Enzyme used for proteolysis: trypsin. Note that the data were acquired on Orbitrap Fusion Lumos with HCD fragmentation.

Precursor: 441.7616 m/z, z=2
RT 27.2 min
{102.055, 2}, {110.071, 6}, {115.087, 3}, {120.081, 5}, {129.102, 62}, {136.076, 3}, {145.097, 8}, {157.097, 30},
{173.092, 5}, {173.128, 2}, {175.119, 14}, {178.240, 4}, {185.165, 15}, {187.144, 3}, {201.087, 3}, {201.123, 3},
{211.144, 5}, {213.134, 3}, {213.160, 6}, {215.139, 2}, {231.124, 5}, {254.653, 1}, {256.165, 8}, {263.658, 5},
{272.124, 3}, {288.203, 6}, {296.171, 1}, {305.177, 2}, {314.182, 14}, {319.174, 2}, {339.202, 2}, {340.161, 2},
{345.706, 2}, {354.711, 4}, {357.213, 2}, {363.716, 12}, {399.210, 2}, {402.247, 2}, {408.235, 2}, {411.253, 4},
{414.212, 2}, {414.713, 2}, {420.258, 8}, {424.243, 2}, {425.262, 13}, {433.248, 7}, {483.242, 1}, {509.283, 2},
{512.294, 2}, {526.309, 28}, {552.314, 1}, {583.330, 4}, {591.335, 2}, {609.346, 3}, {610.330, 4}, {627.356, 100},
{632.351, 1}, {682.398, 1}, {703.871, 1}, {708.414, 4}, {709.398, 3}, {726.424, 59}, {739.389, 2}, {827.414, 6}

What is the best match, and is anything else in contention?
[Carbamyl]-IVTTHIR [85%]

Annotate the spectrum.
627.36 = y(5)+; 129.10 = a(1)+; 726.42 = y(6)+; 157.10 = b(1)+; 526.31 = y(4)+; 314.18 = y(5)++; 175.12 = y(1)+; 425.26 = y(3)+; 363.72 = y(6)++; 256.17 = b(2)+; 433.25 = precursor-NH3++; 110.07 = H immonium; 288.20 = y(2)+; 263.66 = y(4)++; 610.33 = y(5)-NH3+; 709.40 = y(6)-NH3+; 609.35 = y(5)-H2O+; 201.12 = internal VT; 305.18 = y(5)-H2O++; 173.13 = internal VT-CO; 509.28 = y(4)-NH3+; 408.24 = y(3)-NH3+; 339.20 = b(3)-H2O+; 340.16 = internal TTH; 357.21 = b(3)+; 254.65 = y(4)-H2O++

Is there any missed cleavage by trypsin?
None present.

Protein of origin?
Dynamin-1 (DNM1, Q05193), residues 459 to 465.

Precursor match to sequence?
Theoretical m/z = 441.7614, thus error = +0.4 ppm.